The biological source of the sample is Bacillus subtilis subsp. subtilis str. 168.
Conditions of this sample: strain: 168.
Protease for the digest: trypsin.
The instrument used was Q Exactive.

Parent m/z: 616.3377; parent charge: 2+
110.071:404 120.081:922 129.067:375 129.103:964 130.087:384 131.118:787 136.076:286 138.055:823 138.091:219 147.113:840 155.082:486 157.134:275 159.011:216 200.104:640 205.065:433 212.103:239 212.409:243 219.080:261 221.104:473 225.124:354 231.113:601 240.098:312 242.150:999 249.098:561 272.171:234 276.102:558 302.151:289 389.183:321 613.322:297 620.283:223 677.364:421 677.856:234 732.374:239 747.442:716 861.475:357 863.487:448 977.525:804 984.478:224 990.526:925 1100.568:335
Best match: IQENPYQLVK - 90%
Modifications: none; Chemical formula: C56H90N14O17; Calculated monoisotopic mass: 1230.6608 Da; Intensity explained: 35%; Bond coverage: 4 of 9; Neutral mass: 1230.661 Da
Ion assignments: y(1)-H2O (129.103), y(1)-NH3 (130.087), Imm-Y (136.076), y(1) (147.113), b(2)-NH3 (225.124), b(2) (242.150), internal-PYQ (389.183), y(6) (747.442), y(7) (861.475), y(8) (990.526), y(9)-H2O (1100.568)